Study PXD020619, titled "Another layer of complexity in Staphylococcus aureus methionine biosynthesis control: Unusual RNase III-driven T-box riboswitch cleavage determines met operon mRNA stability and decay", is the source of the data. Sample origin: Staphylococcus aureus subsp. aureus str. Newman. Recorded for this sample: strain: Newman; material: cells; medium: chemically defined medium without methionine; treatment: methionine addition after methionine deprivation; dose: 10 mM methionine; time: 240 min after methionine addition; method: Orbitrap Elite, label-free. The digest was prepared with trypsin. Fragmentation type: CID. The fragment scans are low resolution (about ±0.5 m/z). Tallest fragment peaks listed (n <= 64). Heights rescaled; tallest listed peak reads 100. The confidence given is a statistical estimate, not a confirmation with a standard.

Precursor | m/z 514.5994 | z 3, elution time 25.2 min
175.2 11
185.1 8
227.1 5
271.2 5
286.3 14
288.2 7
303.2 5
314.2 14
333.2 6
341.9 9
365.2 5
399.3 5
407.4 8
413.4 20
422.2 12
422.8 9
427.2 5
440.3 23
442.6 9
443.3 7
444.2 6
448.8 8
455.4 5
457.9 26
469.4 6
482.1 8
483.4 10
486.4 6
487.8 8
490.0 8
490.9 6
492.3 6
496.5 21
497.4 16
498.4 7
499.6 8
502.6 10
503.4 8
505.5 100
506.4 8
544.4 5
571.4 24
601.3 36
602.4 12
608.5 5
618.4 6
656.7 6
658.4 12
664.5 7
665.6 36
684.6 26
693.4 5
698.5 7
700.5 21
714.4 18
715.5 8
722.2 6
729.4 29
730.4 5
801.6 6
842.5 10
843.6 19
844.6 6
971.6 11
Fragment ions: 175.2 y1 | 303.2 y2 | 440.3 y3 | 571.4 y4 | 700.5 y5 | 407.4 y6^2 | 658.4 b5 | 729.4 b6 | 365.2 b6^2 | 842.5 b7 | 971.6 b8 | 486.4 b8^2 | 684.6 b11^2 | 286.3 y4^2 or y2-NH3 | 730.4 b6 iso1
Best hit: (+57.02)-SLRDEALEMHKR (prob. 40%); or SLRDE(+57.02)ALEMHKR (prob. 15%); or SLRD(+57.02)EALEMHKR (prob. 10%); or other (prob. 35%)
The peaks do not settle the modification site.